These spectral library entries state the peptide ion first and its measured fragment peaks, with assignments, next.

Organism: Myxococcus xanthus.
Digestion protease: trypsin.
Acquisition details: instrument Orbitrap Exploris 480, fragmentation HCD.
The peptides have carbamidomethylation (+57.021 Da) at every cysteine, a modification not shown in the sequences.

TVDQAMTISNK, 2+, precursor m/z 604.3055
259.092 12
261.155 7 = y2+
272.161 3
284.124 5
312.119 10
315.129 8 = internal DQA
316.151 11 = b3+
328.165 3
330.130 4
332.194 7
333.185 6
348.188 26 = y3+
374.703 15
403.230 6
437.725 3 = y8-H2O++
446.173 3 = internal DQAM
461.272 11 = y4+
497.232 4 = b5-H2O+
504.279 9
510.751 4
511.255 5
515.246 4 = b5+
529.206 5
547.214 4
562.320 19 = y5+
585.311 4
595.292 4 = prec-H2O++
642.291 5
651.346 6
693.360 29 = y6+
748.399 56
764.396 37 = y7+
859.433 4
875.431 9 = y8-NH3+
877.443 9
892.455 15 = y8+
989.474 6 = y9-H2O+
990.461 10 = y9-NH3+
1006.479 6
1007.482 100 = y9+
Match confidence: 99%